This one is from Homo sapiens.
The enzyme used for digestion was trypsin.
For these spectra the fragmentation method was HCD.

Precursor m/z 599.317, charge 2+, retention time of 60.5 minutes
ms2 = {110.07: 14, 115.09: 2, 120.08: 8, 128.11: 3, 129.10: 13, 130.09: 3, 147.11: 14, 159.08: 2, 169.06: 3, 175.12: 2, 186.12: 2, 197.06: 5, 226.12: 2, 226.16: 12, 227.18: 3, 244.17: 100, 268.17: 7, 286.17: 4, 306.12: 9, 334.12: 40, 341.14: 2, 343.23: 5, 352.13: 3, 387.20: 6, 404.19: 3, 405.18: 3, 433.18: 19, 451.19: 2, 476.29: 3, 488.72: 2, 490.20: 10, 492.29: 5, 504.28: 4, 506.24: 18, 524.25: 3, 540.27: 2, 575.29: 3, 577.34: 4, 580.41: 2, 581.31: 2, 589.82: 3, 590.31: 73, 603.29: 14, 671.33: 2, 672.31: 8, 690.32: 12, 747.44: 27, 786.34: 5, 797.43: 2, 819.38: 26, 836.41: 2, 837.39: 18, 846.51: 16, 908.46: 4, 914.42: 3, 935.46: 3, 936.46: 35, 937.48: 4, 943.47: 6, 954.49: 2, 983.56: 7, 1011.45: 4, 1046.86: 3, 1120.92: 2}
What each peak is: 110.07 H immonium; 120.08 F immonium; 129.10 y1-H2O; 130.09 y1-NH3; 147.11 y1; 226.16 y2-H2O; 244.17 y2; 343.23 y3; 492.29 y9(2+); 577.34 y5; 590.31 precursor-H2O(2+); 747.44 y7; 846.51 y8; 954.49 b9; 983.56 y9
Proposed peptide: (+43.01)-NGHVGISFVPK
Probability correct: 0.90
Formula: C54H84N16O15
Calculated mass: 1196.6302 Da
Intensity explained: 48%
Bond coverage: 7 of 10
Species: Homo sapiens
Order not shown by the fragments: N1-G2, G5-I6, S7-F8